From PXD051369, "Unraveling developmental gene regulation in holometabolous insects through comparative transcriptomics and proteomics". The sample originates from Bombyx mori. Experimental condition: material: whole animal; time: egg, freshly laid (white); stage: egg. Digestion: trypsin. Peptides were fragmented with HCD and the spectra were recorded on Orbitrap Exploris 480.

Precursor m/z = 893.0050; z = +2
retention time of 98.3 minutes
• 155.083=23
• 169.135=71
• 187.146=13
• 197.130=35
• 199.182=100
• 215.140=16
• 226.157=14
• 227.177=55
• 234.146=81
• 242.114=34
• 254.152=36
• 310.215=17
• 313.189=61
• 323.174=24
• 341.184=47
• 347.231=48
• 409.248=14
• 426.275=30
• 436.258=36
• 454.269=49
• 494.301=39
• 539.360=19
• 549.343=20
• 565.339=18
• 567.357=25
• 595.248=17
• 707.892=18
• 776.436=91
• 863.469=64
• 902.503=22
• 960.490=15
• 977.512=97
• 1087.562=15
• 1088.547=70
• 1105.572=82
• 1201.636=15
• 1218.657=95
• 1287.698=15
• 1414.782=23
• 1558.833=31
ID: ILSGPVLQNSPNAFLSK
Certainty: 0.99
Modified residues: none; Formula: C81H133N21O24; Theoretical neutral mass: 1783.9832 Da; Bond coverage: 11 of 16; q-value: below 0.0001
Fragment matches: 199.182: a2, 977.512: y9, 1218.657: y11, 776.436: y7, 1105.572: y10, 234.146: y2, 169.135: internal PV-CO, 1088.547: y10-NH3, 863.469: y8, 227.177: b2, 347.231: y3, 341.184: internal SGPV, 494.301: y4, 254.152: internal GPV, 197.130: internal PV, 242.114: internal SGP, 1558.833: y15, 567.357: b6, 1414.782: y13, 155.083: internal GP, 549.343: b6-H2O, 539.360: a6, 707.892: y13^2, 565.339: y5, 310.215: internal PVL, 960.490: y9-NH3, 1087.562: y10-H2O, 1201.636: y11-NH3